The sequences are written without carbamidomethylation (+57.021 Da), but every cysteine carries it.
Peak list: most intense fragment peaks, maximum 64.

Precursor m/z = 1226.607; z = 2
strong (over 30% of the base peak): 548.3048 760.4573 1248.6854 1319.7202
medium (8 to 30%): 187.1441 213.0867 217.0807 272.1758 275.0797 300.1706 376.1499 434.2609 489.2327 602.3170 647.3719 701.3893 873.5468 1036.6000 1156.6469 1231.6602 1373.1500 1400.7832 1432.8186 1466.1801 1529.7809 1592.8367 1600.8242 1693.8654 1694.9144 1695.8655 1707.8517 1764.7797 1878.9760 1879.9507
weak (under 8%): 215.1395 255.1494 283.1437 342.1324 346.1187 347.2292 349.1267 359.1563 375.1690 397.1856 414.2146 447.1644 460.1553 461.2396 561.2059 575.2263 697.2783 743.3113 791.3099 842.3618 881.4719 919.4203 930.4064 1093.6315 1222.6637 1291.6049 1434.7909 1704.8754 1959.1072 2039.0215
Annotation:
m/z 213.0867: int(PD)
m/z 272.1758: a2
m/z 275.0797: int(NC)
m/z 300.1706: b2
m/z 346.1187: int(CGQ)
m/z 347.2292: y3
m/z 375.1690: int(TCL)
m/z 376.1499: int(PDY)
m/z 397.1856: b3-NH3
m/z 414.2146: b3
m/z 434.2609: y4
m/z 447.1644: int(CGQT)
m/z 489.2327: int(PDYI)
m/z 548.3048: y5
m/z 602.3170: int(PDYIL)
m/z 647.3719: y6
m/z 701.3893: int(PDYILV)
m/z 760.4573: y7
m/z 842.3618: b7-H2O
m/z 873.5468: y8
m/z 1036.6000: y9
m/z 1231.6602: y11-NH3
m/z 1248.6854: y11
m/z 1319.7202: y12
m/z 1432.8186: y13
m/z 1592.8367: y14
m/z 1878.9760: y17
Peptide call: WLNCGQTCLAPDYILVNSTVK
Estimated probability: 0.99
Next best: none close
PTMs: only the fixed ones; Chemical formula: C108H170N28O33S2; Matched intensity: 61%; Backbone bonds with an ion: 14 of 20; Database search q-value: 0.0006; Precursor neutral mass: 2451.199 Da

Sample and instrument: Enzymatic digestion was performed using trypsin. Fragmentation | HCD.